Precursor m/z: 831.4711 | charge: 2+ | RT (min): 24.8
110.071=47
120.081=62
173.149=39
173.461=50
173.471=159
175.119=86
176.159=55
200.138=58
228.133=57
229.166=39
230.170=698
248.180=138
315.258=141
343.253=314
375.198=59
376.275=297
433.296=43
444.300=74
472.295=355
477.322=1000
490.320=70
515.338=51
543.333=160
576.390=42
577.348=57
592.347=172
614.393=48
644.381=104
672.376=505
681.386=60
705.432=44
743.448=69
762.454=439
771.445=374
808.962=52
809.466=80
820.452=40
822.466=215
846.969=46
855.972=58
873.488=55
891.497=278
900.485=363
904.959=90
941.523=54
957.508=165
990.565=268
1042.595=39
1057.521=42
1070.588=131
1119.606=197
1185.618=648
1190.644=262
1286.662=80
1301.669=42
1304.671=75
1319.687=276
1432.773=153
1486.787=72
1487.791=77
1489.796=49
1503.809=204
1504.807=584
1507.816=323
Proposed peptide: (+229.16)-LEAEVEGLDTK(+229.16)
ID confidence: high
Chemical formula: C67[13C]8H126N14[15N]2O25
Theoretical neutral mass: 1660.9289 Da
Mass error: -0.8 ppm
Explained intensity: 71%
Protein match: Putative 2 iron, 2 sulfur cluster binding protein (CTHT_0047550, G0S9X8)
Position in protein: 21-31
Precursor neutral mass: 1660.928 Da
Residues the ladder does not order: none
Peaks accounted for: y2 = 477.322; intact tag = 230.170; b9 = 1185.618; b4 = 672.376; y5 = 762.454; b5 = 771.445; b6 = 900.485; b2 = 472.295; b1 = 343.253; y1 = 376.275; y6 = 891.497; y10 = 1319.687; y7 = 990.565; y9 = 1190.644; precursor-18^2+ = 822.466; y8 = 1119.606; y3 = 592.347; b7 = 957.508; b3 = 543.333; a1 = 315.258; b8 = 1070.588; a4 = 644.381; b10 = 1286.662; a2 = 444.300; a5 = 743.448; y6-18 = 873.488; a3 = 515.338; y4 = 705.432; y10-18 = 1301.669; a8 = 1042.595

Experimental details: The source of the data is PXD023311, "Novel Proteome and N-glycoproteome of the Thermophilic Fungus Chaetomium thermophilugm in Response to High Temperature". Sample: Thermochaetoides thermophila. Sample details: strain: CGMCC 3.17990; material: mycelium; medium: CCM medium; time: 3 days growth; temperature: 30, 50 and 55 °C mixed in one TMT set; fraction: 4. Digestion: trypsin. Fragment spectra were generated by HCD and measured on Q Exactive Plus.